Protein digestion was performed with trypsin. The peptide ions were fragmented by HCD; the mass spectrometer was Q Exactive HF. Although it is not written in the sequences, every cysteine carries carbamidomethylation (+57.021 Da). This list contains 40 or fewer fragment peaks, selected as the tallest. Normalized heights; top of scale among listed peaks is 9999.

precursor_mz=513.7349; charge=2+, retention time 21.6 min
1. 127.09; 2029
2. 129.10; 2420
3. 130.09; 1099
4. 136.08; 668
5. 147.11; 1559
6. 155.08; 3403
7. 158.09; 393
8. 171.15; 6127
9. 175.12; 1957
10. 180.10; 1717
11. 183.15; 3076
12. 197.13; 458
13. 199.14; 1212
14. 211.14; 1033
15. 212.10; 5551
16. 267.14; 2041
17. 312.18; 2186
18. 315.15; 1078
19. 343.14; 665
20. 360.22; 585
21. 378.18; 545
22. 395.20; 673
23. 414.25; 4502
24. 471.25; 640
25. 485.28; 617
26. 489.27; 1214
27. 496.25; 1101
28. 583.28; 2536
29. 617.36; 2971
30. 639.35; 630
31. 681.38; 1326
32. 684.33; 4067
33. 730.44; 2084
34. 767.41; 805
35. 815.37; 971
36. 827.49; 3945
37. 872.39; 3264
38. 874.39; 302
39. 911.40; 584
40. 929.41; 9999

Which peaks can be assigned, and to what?
929.41 [y9], 212.10 [b3], 684.33 [y6], 155.08 [b2], 872.39 [y8], 583.28 [y5], 127.09 [a2], 175.12 [y1], 496.25 [y4], 315.15 [a4], 815.37 [y7], 395.20 [y3], 136.08 [imm(Y)], 343.14 [b4], 911.40 [y9-H2O], 378.18 [y3-NH3], 158.09 [y1-NH3]

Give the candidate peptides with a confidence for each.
{"PGGMTSTYGR": "99%"}

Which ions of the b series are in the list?
b2, b3 and b4.

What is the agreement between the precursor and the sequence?
A theoretical m/z of 513.7373 puts the error at -4.7 ppm.

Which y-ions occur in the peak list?
y1, y3, y4, y5, y6, y7, y8 and y9.

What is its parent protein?
Transcription elongation factor SPT5 (Supt5h, O55201), residues 752 to 761.